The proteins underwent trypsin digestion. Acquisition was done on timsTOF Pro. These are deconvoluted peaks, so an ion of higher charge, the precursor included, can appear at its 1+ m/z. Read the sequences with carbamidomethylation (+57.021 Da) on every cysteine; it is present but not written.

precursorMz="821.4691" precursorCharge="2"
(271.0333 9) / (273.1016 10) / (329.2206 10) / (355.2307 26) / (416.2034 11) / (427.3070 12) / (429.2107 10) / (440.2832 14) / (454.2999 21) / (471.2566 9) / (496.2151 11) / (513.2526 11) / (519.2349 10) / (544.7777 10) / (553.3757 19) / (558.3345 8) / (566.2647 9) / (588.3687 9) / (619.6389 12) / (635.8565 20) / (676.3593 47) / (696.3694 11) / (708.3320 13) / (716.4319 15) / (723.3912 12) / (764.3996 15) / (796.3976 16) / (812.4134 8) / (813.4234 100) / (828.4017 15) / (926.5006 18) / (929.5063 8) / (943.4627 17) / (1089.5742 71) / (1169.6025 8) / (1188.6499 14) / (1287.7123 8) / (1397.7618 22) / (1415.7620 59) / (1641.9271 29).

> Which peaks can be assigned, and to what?
y6 = 676.3593, y7 +H = 813.4234, y8 +L = 926.5006, y9 +Y = 1089.5742, y10 +V = 1188.6499, y11 +V = 1287.7123, y12 +Q = 1415.7620, b3 +LLQ = 355.2307, b4 +V = 454.2999, b5 +V = 553.3757, b6 +Y = 716.4319, y7-NH3 = 796.3976, y12-H2O = 1397.7618, precursor = 1641.9271, internal SNNI = 429.2107, internal LQVV = 440.2832

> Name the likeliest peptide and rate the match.
LLQVVYLHSNNITK
Confidence: 99%

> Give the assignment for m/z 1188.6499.
The ion y10 accounts for m/z 1188.6499: the last 10 residues (VYLHSNNITK), charge 1+.

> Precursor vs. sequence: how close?
From the calculated m/z, 821.4698, an error of -0.8 ppm follows.

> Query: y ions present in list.
y6, y7, y8, y9, y10, y11 and y12.

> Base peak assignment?
Ion: y7. m/z: 813.4234. Corresponds to the last 7 residues (HSNNITK), charge 1+.